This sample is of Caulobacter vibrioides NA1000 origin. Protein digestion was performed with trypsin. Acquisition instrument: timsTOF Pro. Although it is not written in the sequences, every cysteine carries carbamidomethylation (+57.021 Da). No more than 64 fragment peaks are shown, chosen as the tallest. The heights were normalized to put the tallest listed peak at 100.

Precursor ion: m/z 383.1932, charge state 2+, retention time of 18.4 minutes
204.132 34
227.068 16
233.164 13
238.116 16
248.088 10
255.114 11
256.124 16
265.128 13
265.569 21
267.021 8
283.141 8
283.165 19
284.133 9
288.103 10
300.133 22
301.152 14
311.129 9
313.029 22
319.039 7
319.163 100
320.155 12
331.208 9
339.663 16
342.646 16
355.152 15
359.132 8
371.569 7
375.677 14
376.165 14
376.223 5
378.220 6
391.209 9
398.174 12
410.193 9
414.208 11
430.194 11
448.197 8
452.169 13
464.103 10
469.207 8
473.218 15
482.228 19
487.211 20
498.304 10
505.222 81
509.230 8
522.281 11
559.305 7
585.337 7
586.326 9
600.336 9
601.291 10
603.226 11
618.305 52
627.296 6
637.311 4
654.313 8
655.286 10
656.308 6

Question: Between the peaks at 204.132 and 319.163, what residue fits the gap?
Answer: The observed gap, 115.031, agrees with the residue mass of asparagine (N) with deamidation, 115.027.

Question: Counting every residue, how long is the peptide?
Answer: Length: 7 residues.

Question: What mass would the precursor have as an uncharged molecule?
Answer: The m/z less the proton mass (1.00728), all multiplied by 2, is 764.372 Da.

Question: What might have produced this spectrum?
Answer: FIGEN[+0.9840]GK (0.98)

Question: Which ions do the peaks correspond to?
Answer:
204.132  y_2+
319.163  y_3+
448.197  y_4+
505.222  y_5+
618.305  y_6+
430.194  y_4-H2O+
487.211  y_5-H2O+
601.291  y_6-NH3+
233.164  a_2+

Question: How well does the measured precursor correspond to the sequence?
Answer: The calculated m/z equals 383.1925; accordingly, the error equals +1.8 ppm.